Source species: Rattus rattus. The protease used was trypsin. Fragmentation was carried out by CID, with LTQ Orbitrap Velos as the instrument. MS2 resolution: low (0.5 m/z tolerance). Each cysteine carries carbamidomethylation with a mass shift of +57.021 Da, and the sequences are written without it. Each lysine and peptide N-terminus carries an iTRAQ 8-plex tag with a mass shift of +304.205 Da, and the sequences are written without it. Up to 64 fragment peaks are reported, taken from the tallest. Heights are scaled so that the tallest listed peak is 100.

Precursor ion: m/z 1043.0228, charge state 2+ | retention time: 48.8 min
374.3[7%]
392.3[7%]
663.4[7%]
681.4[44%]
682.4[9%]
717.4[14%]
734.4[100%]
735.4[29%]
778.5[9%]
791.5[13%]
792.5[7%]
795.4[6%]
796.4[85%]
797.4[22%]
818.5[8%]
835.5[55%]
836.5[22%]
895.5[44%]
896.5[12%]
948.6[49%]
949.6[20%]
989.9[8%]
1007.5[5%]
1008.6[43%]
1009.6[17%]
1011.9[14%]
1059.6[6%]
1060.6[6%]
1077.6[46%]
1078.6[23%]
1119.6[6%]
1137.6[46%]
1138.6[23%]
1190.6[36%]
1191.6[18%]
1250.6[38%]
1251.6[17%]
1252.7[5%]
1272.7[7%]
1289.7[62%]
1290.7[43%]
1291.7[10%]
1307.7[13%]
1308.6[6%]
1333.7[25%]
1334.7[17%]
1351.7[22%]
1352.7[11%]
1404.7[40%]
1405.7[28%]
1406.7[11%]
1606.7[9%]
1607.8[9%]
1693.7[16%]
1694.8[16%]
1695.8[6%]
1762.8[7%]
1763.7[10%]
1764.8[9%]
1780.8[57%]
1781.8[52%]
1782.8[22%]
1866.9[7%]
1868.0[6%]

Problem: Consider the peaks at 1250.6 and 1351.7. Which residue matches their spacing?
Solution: A gap of 101.1 fits threonine (T), residue mass 101.0.

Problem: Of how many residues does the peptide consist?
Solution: 16 residues long.

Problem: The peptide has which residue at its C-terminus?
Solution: Arginine (R)

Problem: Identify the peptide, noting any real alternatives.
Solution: {"SSSDDVIELTPSNFNR": 0.99}

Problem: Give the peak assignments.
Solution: 392.3 [b1]; 663.4 [b4-H2O]; 681.4 [b4]; 682.4 [b4 isotope]; 717.4 [y6-NH3]; 734.4 [y6]; 735.4 [y6 isotope]; 778.5 [b5-H2O]; 796.4 [b5]; 797.4 [b5 isotope]; 818.5 [y7-NH3]; 835.5 [y7]; 836.5 [y7 isotope]; 895.5 [b6]; 896.5 [b6 isotope]; 948.6 [y8]; 949.6 [y8 isotope]; 1008.6 [b7]; 1009.6 [b7 isotope]; 1059.6 [y9-H2O]; 1060.6 [y9-NH3]; 1077.6 [y9]; 1078.6 [y9 isotope]; 1119.6 [b8-H2O]; 1137.6 [b8]; 1138.6 [b8 isotope]; 1190.6 [y10]; 1191.6 [y10 isotope]; 1250.6 [b9]; 1251.6 [b9 isotope]; 1272.7 [y11-NH3]; 1289.7 [y11]; 1290.7 [y11 isotope]; 1333.7 [b10-H2O]; 1334.7 [b10-H2O isotope]; 1351.7 [b10]; 1352.7 [b10 isotope]; 1404.7 [y12]; 1405.7 [y12 isotope]; 1606.7 [y14]; 1607.8 [y14 isotope]; 1693.7 [y15]; 1694.8 [y15 isotope]

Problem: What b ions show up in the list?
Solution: b1, b4, b5, b6, b7, b8, b9 and b10.

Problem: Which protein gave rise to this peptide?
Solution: Protein disulfide-isomerase A6 (Pdia6, Q63081, Rattus norvegicus), residues 22 to 37.

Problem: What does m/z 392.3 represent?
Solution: The signal at m/z 392.3 is annotated b1: the first residue (S), charge 1+.